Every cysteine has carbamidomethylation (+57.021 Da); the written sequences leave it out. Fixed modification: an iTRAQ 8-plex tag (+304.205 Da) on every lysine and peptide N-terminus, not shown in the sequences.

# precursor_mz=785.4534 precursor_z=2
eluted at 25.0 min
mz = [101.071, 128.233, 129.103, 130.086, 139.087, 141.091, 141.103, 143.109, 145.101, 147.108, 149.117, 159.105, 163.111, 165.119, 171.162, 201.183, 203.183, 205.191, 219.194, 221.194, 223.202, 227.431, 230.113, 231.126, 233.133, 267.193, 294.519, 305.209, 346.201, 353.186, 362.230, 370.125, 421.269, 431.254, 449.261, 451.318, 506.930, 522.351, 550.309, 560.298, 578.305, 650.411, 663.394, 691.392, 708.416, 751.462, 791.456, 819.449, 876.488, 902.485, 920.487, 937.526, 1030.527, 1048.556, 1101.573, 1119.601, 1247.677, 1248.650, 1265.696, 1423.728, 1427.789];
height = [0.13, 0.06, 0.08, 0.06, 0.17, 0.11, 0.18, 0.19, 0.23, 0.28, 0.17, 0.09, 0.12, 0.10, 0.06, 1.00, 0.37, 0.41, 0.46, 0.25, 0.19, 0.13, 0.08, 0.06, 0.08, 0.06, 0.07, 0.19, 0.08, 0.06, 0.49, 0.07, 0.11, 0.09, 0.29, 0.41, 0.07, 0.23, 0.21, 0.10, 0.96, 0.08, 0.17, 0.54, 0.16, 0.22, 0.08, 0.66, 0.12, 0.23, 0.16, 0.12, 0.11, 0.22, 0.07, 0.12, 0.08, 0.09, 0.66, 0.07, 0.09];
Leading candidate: GSELQTQAK
P(correct): 0.99
Close rivals: none close
Chemical formula: C53[13C]14H116N18[15N]2O22
Error: -3.9 ppm
Intensity explained: 47%
Backbone bonds with an ion: 8 of 8
Observed mass: 1568.892 Da
Stretches of unproven order: none
What each peak is:
mz,ion
451.318,y1
522.351,y2
650.411,y3
751.462,y4
362.230,b1
449.261,b2
578.305,b3
691.392,b4
819.449,b5
920.487,b6
1048.556,b7
1119.601,b8
431.254,b2-H2O
560.298,b3-H2O
902.485,b6-H2O
1030.527,b7-H2O
1101.573,b8-H2O
421.269,a2
550.309,a3
663.394,a4
791.456,a5
230.113,int. QT
101.071,imm(Q)
305.209,whole tag

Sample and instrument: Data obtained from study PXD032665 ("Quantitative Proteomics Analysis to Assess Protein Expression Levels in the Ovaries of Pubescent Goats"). Organism: Capra hircus. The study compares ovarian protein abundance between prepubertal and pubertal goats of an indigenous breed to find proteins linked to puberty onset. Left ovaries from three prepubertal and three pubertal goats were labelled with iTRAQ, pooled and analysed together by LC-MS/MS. Conditions of this sample: strain: Anhui white goat; material: ovary; itraq mix: prepubertal and pubertal ovaries. The protein sample was treated with trypsin for digestion. Recorded on Q Exactive HF.